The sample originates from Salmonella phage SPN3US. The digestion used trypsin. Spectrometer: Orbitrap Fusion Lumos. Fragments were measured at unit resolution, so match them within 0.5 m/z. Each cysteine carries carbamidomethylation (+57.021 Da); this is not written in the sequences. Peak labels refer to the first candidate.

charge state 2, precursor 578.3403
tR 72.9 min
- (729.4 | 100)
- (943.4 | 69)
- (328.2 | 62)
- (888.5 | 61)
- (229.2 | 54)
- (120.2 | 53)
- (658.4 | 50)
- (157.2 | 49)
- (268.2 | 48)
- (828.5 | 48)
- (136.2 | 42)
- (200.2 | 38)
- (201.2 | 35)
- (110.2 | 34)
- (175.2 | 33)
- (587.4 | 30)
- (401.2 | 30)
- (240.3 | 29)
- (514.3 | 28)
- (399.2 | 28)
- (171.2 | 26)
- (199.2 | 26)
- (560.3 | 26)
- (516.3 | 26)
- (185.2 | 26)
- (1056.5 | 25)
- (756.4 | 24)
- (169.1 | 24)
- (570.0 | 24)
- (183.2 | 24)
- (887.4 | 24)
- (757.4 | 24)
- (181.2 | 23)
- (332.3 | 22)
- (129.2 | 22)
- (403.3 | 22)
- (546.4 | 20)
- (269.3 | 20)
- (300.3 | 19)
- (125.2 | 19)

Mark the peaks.
  729.4 y8
  328.2 b3
  229.2 b2
  658.4 y7
  828.5 y9
  200.2 y2-H2O
  587.4 y6
  399.2 a4
  516.3 y5
  332.3 y3
  129.2 y1-H2O
  403.3 y4
  300.3 a3

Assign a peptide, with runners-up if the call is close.
1. LDVVAAALANAK 99%

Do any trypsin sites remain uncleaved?
None.

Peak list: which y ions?
y3, y4, y5, y6, y7, y8 and y9.

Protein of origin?
Uncharacterized protein (SPN3US_0169, G5DER2), residues 543 to 554.